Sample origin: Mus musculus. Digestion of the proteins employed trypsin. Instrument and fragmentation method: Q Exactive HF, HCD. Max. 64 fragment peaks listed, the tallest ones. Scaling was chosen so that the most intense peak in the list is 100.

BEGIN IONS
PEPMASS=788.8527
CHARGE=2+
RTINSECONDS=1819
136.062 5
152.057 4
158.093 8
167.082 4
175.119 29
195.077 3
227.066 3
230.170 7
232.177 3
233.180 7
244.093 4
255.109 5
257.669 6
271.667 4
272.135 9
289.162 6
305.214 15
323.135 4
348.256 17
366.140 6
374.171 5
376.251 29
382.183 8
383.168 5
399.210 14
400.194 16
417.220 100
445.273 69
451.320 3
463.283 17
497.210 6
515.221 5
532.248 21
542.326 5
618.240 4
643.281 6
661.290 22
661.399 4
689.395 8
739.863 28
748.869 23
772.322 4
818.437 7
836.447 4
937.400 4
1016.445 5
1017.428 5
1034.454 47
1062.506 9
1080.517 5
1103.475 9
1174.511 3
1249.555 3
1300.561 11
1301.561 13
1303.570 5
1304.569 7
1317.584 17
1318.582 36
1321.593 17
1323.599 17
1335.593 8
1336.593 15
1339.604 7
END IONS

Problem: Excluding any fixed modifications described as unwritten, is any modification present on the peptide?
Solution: Yes. Modification(s): a TMTpro tag on the N-terminus and phosphorylation on S2.

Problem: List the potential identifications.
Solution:
1. (+304.21)-AS(+79.97)PFEEDQNR [firm, 99%]

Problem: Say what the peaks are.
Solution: 158.09 y1-NH3, 175.12 y1, 244.09 int. DQ, 272.14 y2-NH3, 289.16 y2, 305.21 intact tag, 348.26 a1, 374.17 int. PFE, 376.25 b1, 399.21 y3-H2O, 400.19 y3-NH3, 417.22 y3, 445.27 b2-H3PO4, 515.22 y4-NH3, 532.25 y4, 542.33 b3-H3PO4, 618.24 int. PFEED, 643.28 y5-H2O, 661.29 y5, 689.40 b4-H3PO4, 739.86 precursor-H3PO4 2+, 772.32 y6-H2O, 818.44 b5-H3PO4, 937.40 y7, 1016.45 y8-H2O, 1017.43 y8-NH3, 1034.45 y8, 1062.51 b7-H3PO4, 1103.48 y9-H3PO4